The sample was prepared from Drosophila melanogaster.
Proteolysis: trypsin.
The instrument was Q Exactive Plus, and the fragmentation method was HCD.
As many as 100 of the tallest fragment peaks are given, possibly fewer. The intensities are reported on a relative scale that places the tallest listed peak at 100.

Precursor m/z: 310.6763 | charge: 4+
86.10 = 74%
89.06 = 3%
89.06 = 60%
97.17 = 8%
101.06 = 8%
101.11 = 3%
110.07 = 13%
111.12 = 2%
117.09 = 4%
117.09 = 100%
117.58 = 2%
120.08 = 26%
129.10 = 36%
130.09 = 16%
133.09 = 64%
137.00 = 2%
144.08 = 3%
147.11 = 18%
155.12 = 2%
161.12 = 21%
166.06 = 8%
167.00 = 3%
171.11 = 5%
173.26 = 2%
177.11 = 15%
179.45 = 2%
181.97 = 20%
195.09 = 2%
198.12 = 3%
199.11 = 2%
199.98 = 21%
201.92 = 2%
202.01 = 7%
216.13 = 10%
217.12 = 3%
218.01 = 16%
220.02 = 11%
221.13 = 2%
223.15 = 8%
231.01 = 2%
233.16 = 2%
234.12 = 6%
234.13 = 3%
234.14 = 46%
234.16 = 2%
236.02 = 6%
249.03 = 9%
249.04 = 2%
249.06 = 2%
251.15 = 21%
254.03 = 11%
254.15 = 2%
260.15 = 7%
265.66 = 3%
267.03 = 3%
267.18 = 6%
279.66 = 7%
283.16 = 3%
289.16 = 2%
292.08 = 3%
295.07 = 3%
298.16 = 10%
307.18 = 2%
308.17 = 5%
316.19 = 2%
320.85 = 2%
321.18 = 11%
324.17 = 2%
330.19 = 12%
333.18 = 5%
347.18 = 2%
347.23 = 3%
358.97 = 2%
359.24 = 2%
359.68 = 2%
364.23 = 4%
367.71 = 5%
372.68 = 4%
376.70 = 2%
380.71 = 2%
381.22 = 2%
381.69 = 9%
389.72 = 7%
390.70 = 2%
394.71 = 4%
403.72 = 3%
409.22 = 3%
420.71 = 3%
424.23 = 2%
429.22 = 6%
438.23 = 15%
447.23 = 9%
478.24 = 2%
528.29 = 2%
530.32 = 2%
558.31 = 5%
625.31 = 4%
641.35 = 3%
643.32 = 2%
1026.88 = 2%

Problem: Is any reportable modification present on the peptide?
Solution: No, none to report.

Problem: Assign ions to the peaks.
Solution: 147.11 y1 +K; 234.14 y2 +S; 117.58 y2^2+; 347.23 y3 +L; 251.15 b2 +LH; 364.23 b3 +L; 558.31 b5 +GH; 279.66 b5^2+; 330.19 b6^2+ +T; 403.72 b7^2+ +F; 447.23 b8^2+ +S; 129.10 y1-H2O; 130.09 y1-NH3; 216.13 y2-H2O; 217.12 y2-NH3; 333.18 y6-NH3^2+; 641.35 b6-H2O; 321.18 b6-H2O^2+; 394.71 b7-H2O^2+; 438.23 b8-H2O^2+; 223.15 a2; 530.32 a5; 308.17 HLG internal; 409.22 LGHT internal; 86.10 immonium L/I; 101.11 immonium K; 110.07 immonium H; 120.08 immonium F

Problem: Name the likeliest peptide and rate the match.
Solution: {"LHLGHTFSLSK": "99%"}

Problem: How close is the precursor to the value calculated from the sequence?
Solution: That is an error of -0.9 ppm, since the calculated m/z is 310.6766.